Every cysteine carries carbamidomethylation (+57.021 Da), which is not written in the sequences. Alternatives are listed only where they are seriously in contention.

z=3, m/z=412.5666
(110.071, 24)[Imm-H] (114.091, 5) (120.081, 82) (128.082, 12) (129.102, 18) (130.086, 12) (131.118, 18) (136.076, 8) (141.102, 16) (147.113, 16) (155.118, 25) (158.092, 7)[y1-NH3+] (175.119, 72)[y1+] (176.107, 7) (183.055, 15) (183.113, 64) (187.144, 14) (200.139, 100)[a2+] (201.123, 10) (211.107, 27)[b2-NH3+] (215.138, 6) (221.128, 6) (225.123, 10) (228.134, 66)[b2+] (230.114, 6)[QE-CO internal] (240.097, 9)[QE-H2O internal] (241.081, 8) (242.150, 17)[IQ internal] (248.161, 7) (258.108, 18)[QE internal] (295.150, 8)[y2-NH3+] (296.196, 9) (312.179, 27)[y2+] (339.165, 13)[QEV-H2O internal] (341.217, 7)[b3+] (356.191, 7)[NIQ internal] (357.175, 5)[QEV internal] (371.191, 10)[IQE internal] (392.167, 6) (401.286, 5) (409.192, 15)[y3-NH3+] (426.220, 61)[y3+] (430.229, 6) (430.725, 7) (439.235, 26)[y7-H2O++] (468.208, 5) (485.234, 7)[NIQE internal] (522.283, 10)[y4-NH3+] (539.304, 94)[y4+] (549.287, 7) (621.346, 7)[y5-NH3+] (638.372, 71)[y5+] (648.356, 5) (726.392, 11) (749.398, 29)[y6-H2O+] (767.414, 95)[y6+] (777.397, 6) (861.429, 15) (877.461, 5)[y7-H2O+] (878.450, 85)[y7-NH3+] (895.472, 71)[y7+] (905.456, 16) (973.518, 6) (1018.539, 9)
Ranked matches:
* INIQEVLNHR (99%)
PTMs: none; Calculated monoisotopic mass: 1234.6782 Da; Explained intensity: 68%; Backbone bonds with an ion: 8 of 9; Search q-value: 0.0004; Precursor neutral mass: 1234.678 Da

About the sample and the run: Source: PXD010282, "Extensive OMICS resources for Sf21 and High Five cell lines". The study covers Spodoptera frugiperda and Trichoplusia ni. Sample details: strain: Sf21; material: cells; extract: tryptic peptides, high pH reversed-phase prefractionated; method: MaxQuant Andromeda peak list, HCD FTMS. The digestion used trypsin. The software merged each recognised isotope cluster into one peak at charge 1.